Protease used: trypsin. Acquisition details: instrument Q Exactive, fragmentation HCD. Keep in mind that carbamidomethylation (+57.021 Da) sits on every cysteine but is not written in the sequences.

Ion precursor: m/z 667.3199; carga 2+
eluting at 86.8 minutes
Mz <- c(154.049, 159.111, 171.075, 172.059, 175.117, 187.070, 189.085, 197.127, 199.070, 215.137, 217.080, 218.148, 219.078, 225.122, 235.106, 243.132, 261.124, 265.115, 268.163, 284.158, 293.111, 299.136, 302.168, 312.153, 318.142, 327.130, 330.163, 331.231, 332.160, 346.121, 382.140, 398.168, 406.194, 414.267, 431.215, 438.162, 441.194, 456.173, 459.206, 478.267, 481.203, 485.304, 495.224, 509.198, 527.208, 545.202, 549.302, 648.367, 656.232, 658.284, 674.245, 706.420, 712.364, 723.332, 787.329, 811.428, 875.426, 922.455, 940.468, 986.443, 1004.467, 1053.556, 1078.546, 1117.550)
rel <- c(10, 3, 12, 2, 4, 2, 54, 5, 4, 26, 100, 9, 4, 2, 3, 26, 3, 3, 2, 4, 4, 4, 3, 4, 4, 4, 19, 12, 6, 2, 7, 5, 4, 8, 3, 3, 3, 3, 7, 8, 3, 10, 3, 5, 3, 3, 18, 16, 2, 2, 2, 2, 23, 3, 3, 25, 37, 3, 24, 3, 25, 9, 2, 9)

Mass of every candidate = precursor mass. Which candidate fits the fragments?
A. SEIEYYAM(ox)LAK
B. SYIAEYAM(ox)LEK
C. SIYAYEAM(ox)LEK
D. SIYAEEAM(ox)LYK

A
The b and y ion matches total 11 for A, 0 for B, 0 for C and 0 for D.

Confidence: very high
Fragment annotation:
- y2, 218.148
- y3, 331.231
- y4, 478.267
- y5, 549.302
- y6, 712.364
- y7, 875.426
- y8, 1004.467
- y9, 1117.550
- b2, 217.080
- b3, 330.163
- b4, 459.206
- y4-CH4SO, 414.267
- y5-CH4SO, 485.304
- y6-CH4SO, 648.367
- y7-CH4SO, 811.428
- y8-CH4SO, 940.468
- y9-CH4SO, 1053.556
- b2-H2O, 199.070
- b3-H2O, 312.153
- b4-H2O, 441.194
- a2, 189.085
- a3, 302.168
- int. EI-CO, 215.137
- int. AM(ox), 219.078
- int. EI-H2O, 225.122
- int. YA, 235.106
- int. EI, 243.132
- int. M(ox)L, 261.124
- int. EY-CO, 265.115
- int. EY, 293.111
- int. YY-CO, 299.136
- int. YY, 327.130
- int. AM(ox)L, 332.160
- int. YAM(ox), 382.140
- int. YYA, 398.168
- int. IEY, 406.194
- int. EYY-H2O, 438.162
- int. EYY, 456.173
- int. YAM(ox)L, 495.224
- int. EYYA, 527.208
- int. YYAM(ox), 545.202